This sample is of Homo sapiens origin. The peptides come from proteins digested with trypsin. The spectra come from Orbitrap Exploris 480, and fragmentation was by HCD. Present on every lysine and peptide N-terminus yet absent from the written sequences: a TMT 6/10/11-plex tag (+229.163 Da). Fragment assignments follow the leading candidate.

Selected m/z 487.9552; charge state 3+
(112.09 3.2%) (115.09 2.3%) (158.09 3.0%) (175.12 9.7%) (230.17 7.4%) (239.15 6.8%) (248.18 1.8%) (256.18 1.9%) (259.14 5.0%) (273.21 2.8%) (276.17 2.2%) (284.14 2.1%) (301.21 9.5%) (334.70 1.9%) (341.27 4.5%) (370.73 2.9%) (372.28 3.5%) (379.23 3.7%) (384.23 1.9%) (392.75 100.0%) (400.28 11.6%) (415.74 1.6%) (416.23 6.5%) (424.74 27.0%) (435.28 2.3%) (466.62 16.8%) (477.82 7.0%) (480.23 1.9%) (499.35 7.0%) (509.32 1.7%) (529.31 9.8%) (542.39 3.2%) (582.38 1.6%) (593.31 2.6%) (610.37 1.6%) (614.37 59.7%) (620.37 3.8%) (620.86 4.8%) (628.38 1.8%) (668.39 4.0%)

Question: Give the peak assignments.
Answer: imm. R-NH3 = 112.09, y1-NH3 = 158.09, y1 = 175.12, whole tag = 230.17, int(VR) = 256.18, y2-NH3 = 259.14, a1 = 273.21, y2 = 276.17, b1 = 301.21, a2 = 372.28, y7-CH4SO++ = 392.75, b2 = 400.28, y7-H2O++ = 415.74, y7-NH3++ = 416.23, y7++ = 424.74, b6++ = 435.28, precursor-CH4SO+++ = 466.62, y4 = 480.23, b3 = 499.35, y5-CH4SO = 529.31, y5 = 593.31, b4 = 614.37

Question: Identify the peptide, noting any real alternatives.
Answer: AVVDVRIGM[Oxidation]TR
Estimated probability: 99%
Lower-ranked matches: n/a